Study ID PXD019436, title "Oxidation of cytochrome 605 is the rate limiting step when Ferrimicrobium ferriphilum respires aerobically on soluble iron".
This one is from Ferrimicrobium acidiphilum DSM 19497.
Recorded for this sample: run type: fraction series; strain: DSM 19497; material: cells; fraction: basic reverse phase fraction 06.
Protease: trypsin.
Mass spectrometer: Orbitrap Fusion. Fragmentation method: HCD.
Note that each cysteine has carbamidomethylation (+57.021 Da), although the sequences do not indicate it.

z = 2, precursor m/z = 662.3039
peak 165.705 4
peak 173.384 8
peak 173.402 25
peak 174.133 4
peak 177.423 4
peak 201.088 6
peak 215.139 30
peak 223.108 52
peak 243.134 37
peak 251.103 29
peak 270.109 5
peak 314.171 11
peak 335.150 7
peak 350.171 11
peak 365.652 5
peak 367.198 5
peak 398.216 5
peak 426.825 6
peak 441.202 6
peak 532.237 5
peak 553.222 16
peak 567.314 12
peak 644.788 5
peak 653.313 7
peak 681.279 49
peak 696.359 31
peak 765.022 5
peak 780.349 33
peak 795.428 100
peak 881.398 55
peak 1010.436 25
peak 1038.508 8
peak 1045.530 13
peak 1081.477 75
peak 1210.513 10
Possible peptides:
- LEAETVQW[+31.9898]CR, very likely, 90%
Mods: dioxidation on W8
Calculated mass: 1322.5925 Da
Error: +0.6 ppm
Intensity explained: 52%
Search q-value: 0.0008
Species: Ferrimicrobium acidiphilum
Fragment matches: y2 at 335.15; y3 at 553.22; y4 at 681.28; y5 at 780.35; y6 at 881.40; y6 2+ at 441.20; y7 at 1010.44; y8 at 1081.48; y9 at 1210.51; b2 at 243.13; b3 at 314.17; y8-H2O 2+ at 532.24; a2 at 215.14; internal-EA at 201.09